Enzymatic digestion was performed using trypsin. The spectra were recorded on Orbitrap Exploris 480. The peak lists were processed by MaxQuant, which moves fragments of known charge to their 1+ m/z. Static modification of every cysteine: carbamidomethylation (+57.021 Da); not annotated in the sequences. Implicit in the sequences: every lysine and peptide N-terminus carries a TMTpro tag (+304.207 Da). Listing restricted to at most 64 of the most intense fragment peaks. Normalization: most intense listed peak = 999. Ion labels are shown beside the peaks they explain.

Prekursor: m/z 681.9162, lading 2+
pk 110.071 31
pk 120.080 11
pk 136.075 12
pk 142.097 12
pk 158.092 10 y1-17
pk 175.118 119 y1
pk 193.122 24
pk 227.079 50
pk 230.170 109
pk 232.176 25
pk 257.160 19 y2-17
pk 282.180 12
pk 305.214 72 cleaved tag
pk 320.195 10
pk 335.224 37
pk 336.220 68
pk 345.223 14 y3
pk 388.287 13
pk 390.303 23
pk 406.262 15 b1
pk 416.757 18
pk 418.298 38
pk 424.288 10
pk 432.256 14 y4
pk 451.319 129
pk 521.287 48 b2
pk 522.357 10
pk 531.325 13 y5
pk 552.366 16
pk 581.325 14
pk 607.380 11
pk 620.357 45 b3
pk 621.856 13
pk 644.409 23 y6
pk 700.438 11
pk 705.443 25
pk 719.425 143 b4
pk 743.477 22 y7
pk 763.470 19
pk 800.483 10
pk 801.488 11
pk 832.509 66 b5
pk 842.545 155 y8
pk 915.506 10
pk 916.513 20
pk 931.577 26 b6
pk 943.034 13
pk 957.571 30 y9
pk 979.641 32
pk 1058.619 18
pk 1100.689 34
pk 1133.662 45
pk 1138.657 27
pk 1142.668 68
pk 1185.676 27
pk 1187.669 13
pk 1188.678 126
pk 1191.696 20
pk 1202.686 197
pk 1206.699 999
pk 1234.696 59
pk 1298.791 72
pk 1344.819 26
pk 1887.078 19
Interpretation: TDVVIVSAVR
Posterior probability: 99%
PTMs: only the fixed ones
Share of listed intensity explained: 24%
Measured neutral mass: 1361.818 Da
Stretches of unproven order: A8-V9